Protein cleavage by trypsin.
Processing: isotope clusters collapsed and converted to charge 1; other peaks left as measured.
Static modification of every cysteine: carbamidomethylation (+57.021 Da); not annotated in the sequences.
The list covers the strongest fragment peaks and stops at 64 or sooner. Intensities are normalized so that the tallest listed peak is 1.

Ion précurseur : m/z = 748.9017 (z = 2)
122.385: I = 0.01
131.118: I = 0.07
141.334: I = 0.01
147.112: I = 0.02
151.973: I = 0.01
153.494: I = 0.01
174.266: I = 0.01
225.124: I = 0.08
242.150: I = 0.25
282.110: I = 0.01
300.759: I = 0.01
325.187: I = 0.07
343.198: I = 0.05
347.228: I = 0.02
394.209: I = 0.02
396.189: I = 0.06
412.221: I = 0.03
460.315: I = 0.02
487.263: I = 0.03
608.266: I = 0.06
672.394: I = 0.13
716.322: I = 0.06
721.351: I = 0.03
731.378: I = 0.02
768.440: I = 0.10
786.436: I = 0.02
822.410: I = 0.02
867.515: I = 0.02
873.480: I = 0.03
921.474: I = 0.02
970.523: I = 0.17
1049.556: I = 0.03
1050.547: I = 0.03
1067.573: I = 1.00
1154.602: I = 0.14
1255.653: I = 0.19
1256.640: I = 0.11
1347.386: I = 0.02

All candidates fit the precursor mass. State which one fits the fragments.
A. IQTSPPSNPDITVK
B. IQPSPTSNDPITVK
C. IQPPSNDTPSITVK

IQTSPPSNPDITVK (A). The b and y ion matches total 11 for A, 8 for B and 5 for C.

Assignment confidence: secure, 99%
Interpreted peaks: [(147.112, "y1"), (225.124, "b2-17"), (242.150, "b2"), (325.187, "b3-18"), (343.198, "b3"), (347.228, "y3"), (396.189, "internal PPSN"), (412.221, "b4-18"), (460.315, "y4"), (608.266, "internal PPSNPD"), (672.394, "y6"), (786.436, "y7"), (970.523, "y9"), (1049.556, "y10-18"), (1050.547, "y10-17"), (1067.573, "y10"), (1154.602, "y11"), (1255.653, "y12")]